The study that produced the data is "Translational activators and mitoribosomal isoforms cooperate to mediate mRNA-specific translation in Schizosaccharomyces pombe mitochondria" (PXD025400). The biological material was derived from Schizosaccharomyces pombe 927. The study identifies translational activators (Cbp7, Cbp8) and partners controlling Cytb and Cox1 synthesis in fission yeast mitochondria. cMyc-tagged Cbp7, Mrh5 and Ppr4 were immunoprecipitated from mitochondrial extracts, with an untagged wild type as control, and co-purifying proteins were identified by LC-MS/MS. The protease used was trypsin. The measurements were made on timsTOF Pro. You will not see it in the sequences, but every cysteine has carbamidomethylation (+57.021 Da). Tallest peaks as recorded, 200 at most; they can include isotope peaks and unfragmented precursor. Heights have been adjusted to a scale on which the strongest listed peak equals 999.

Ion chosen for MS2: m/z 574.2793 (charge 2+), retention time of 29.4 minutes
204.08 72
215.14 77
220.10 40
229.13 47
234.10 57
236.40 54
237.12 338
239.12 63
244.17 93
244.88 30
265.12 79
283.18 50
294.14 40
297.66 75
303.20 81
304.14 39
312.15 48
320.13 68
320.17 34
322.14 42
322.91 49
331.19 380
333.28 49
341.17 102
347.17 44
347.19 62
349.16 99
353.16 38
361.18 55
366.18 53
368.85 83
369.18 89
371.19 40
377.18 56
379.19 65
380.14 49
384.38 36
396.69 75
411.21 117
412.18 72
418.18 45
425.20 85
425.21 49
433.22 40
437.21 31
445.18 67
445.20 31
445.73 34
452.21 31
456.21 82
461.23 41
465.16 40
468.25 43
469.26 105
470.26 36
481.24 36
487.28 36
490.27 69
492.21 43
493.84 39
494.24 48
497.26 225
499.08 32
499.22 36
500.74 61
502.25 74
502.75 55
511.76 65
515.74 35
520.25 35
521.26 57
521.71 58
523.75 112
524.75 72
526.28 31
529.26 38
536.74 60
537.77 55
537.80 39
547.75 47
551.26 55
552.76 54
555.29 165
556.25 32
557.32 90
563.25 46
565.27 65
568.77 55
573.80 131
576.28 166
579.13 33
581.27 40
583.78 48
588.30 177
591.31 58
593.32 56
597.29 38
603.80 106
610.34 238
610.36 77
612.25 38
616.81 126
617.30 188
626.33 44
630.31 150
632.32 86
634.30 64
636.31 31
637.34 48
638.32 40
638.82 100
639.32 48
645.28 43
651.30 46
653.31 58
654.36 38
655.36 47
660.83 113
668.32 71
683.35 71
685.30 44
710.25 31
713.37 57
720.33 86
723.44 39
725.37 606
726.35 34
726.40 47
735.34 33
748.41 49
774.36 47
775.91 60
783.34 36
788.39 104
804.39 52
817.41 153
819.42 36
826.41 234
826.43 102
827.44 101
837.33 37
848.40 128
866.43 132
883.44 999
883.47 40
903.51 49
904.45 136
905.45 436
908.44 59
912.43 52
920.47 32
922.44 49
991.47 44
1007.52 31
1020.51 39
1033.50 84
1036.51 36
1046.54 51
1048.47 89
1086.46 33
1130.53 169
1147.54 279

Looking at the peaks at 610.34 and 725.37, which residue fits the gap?
The gap is 115.03, which matches aspartate (D), residue mass 115.03.

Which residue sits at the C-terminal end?
R, that is, arginine.

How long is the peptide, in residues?
Number of residues: 10.

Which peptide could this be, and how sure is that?
1. TYGTDINHAR	99%

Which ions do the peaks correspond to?
ion	m/z
y_2-NH3	229.13
a_3	294.14
b_3	322.14
y_8-H2O++	433.22
y_4	497.26
y_9++	523.75
precursor-H2O++	565.27
y_5-NH3	593.32
y_5	610.34
b_6	651.30
y_6	725.37
y_7	826.41
y_8	883.44